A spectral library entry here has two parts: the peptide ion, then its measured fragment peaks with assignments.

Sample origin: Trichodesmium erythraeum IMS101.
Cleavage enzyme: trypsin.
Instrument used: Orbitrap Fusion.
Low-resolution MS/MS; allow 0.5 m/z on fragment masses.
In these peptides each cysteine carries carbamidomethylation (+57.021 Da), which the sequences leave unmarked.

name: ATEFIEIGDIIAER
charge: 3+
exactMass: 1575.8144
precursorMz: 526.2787
mz_values: [173.0, 175.1, 183.1, 201.1, 211.1, 233.1, 277.1, 284.1, 286.1, 287.1, 302.1, 304.2, 358.1, 375.1, 376.1, 390.1, 397.0, 431.1, 449.1, 488.2, 489.2, 534.3, 544.2, 562.2, 601.3, 602.3, 614.2, 673.2, 691.2, 716.3, 717.3, 727.3, 728.4, 773.3, 774.3, 840.4, 841.3, 886.4, 938.4, 1015.4]
intensity_values: [16, 35, 16, 12, 9, 9, 17, 17, 14, 11, 10, 12, 9, 72, 20, 9, 10, 11, 24, 100, 31, 9, 9, 15, 42, 21, 12, 13, 11, 19, 10, 26, 29, 73, 28, 13, 10, 19, 10, 10]
ann: ["b2+", "y1+", null, null, null, null, null, "b3-H2O+", "y2-H2O+", null, "b3+", "y2+", "y3-NH3+", "y3+", "y3+ M+1", null, null, "b4-H2O+ or b8++", "b4+", "y4+", "y4+ M+1", "a5+", "b5-H2O+", "b5+", "y5+", "y5+ M+1", null, "b6-H2O+", "b6+", "y6+", "y6+ M+1", null, null, "y7+", "y7+ M+1", null, null, "y8+", null, "y9+"]
Confidence: 99%

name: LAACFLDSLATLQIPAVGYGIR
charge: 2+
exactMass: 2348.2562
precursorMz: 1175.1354
mz_values: [175.1, 185.1, 284.2, 298.1, 308.1, 357.1, 416.1, 421.1, 527.1, 540.1, 561.2, 563.1, 564.1, 565.2, 676.2, 715.2, 815.4, 832.4, 833.4, 860.3, 911.5, 912.4, 945.4, 1010.6, 1073.5, 1074.4, 1123.6, 1124.5, 1186.7, 1238.6, 1239.5, 1287.6, 1288.6, 1358.7, 1359.6, 1366.7, 1367.6, 1559.7, 1762.9, 1763.8]
intensity_values: [13, 17, 11, 16, 12, 19, 11, 16, 13, 12, 11, 15, 16, 19, 11, 13, 12, 63, 46, 14, 100, 31, 22, 13, 38, 15, 34, 15, 13, 28, 13, 33, 31, 29, 15, 19, 17, 28, 34, 49]
ann: ["y1+", "b2+", null, null, null, null, "b4+", null, null, null, null, "b5+", null, "y5+", "b6+", null, "y8-NH3+", "y8+", null, "b8-H2O+", null, null, "y9+", null, "y10+", "y10+ M+1", null, null, "y11+", null, null, "y12+", "y12+ M+1", "y13+", "y13+ M+1", null, null, null, null, null]
Confidence: 99%

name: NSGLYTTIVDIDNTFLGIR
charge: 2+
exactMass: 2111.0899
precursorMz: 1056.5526
mz_values: [175.0, 202.0, 259.0, 327.1, 344.0, 352.2, 366.1, 372.1, 403.1, 412.0, 426.1, 458.2, 504.0, 517.2, 536.3, 558.2, 590.3, 701.1, 744.3, 820.4, 821.4, 854.4, 859.3, 900.5, 922.6, 952.3, 1048.5, 1049.5, 1146.5, 1163.5, 1164.3, 1165.4, 1262.5, 1286.4, 1316.8, 1339.6, 1375.9, 1377.6, 1476.6, 1577.7]
intensity_values: [73, 99, 75, 32, 37, 30, 34, 31, 35, 40, 46, 49, 29, 33, 41, 30, 29, 35, 37, 96, 74, 39, 29, 42, 35, 30, 54, 38, 32, 91, 91, 44, 100, 30, 34, 30, 30, 31, 53, 54]
ann: ["y1+", "b2+", "b3+", "y3-H2O+", null, null, null, "b4+", null, null, null, "y4+", null, "b5-H2O+", null, null, null, null, null, "y7+", null, null, null, null, null, null, "y9+", "y9+ M+1", null, "y10+", null, null, "y11+", null, null, null, null, null, "y13+", "y14+"]
Confidence: 99%

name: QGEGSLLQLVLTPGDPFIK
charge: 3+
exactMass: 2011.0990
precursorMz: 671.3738
mz_values: [185.1, 242.0, 245.0, 260.0, 270.0, 343.1, 343.7, 355.1, 387.2, 387.6, 407.1, 424.1, 504.2, 505.2, 514.2, 515.2, 537.1, 539.2, 554.1, 555.1, 572.1, 573.1, 627.2, 667.3, 668.3, 685.2, 773.3, 774.3, 778.3, 795.3, 796.3, 813.3, 814.3, 874.4, 875.4, 908.3, 909.4, 910.3, 987.4, 988.5]
intensity_values: [14, 17, 19, 14, 20, 31, 12, 16, 20, 13, 33, 23, 100, 42, 15, 14, 28, 12, 15, 23, 38, 11, 26, 12, 14, 17, 99, 67, 12, 32, 31, 42, 18, 33, 38, 21, 13, 13, 22, 17]
ann: [null, "y2-H2O+", null, "y2+", null, "b7++", null, "b4-NH3+", "y7++", null, "y3+", null, "y4+", "y4+ M+1", null, null, null, null, "b6-H2O+", "b6-NH3+", "b6+", "b6+ M+1", null, "b7-H2O+", "b7-NH3+", "b7+", "y7+", null, null, "b8-H2O+", null, "b8+", "b8+ M+1", "y8+", null, "b9-H2O+", "b9-H2O+ M+1", null, "y9+", "y9+ M+1"]
Confidence: 99%

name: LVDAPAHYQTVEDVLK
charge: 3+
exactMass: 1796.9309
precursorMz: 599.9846
mz_values: [129.1, 130.2, 147.0, 159.0, 171.1, 185.1, 186.1, 187.1, 213.1, 260.1, 328.1, 359.1, 464.2, 492.2, 541.2, 588.3, 597.1, 603.2, 616.2, 616.7, 627.2, 657.2, 700.2, 700.8, 701.3, 735.8, 736.3, 736.7, 793.8, 803.4, 873.3, 931.4, 932.4, 1094.5, 1095.5, 1096.4, 1227.4, 1228.5, 1232.5, 1288.6]
intensity_values: [16, 20, 30, 13, 13, 100, 18, 16, 23, 22, 16, 14, 14, 14, 16, 14, 14, 15, 22, 23, 14, 14, 42, 36, 20, 21, 13, 19, 19, 14, 16, 14, 14, 33, 27, 13, 21, 14, 14, 16]
ann: ["y1-H2O+", null, "y1+", null, null, "a2+", null, null, "b2+", "y2+", "b3+", "y3+", null, null, null, null, null, "y5+", null, "y10++", null, null, "y12++", null, null, "y13++", null, null, "y14++", "y7+", null, "y8+", null, "y9+", "y9+ M+1", null, null, null, null, null]
Confidence: 99%